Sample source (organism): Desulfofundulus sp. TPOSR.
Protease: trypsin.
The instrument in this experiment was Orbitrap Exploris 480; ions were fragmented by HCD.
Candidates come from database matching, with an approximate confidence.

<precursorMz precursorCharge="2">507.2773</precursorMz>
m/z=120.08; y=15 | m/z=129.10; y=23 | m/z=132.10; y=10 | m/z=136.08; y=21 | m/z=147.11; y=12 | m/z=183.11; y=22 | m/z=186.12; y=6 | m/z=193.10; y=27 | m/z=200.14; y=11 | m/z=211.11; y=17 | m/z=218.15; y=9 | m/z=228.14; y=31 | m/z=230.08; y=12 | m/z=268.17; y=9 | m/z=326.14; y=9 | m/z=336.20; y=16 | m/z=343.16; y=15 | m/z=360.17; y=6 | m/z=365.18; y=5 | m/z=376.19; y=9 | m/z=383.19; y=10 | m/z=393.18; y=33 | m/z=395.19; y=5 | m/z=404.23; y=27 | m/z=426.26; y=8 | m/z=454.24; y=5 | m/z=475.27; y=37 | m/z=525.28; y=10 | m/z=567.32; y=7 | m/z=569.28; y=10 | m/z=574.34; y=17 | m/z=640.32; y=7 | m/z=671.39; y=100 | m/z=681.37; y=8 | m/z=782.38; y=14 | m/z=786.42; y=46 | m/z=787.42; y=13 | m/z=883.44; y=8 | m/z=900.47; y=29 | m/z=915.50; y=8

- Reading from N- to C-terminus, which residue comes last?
  Lysine, symbol K.

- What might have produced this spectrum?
  1) LNDPVAWAK	high, 99%

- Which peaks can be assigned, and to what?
  - y1-H2O, 129.10
- y1, 147.11
- a2, 200.14
- b2-NH3, 211.11
- y2, 218.15
- b2, 228.14
- internal ND, 230.08
- internal PVA, 268.17
- b3-NH3, 326.14
- y6++, 336.20
- b3, 343.16
- internal DPVA, 383.19
- y3, 404.23
- internal PVAW, 454.24
- y4, 475.27
- internal PVAWA, 525.28
- y5, 574.34
- y6, 671.39
- y7, 786.42
- y8-NH3, 883.44
- y8, 900.47